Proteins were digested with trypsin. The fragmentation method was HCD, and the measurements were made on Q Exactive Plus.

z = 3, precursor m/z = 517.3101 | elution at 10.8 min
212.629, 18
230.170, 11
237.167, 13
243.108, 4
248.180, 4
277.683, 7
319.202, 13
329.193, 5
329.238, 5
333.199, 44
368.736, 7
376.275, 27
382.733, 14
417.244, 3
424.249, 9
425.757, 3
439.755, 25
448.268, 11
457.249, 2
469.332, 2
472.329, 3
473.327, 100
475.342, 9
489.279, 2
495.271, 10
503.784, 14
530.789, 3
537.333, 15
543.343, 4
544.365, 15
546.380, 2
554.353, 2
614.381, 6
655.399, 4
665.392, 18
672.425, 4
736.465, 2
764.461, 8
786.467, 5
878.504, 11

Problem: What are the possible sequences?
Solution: [+229.1629]-H[+57.0215]IQVNQAPK[+229.1629]
Chance of being right: 90%

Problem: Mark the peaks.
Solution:
212.629 b1^2+
230.170 tag ion
237.167 y2^2+
243.108 int NQ
333.199 b3^2+
376.275 y1
382.733 b4^2+
424.249 b1
439.755 b5^2+
473.327 y2
495.271 b6-NH3^2+
503.784 b6^2+
530.789 b7-NH3^2+
537.333 b2
544.365 y3
655.399 y4-NH3
665.392 b3
672.425 y4
736.465 a4
764.461 b4
786.467 y5
878.504 b5

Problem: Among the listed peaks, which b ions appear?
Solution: b1, b2, b3, b4, b5 and b6.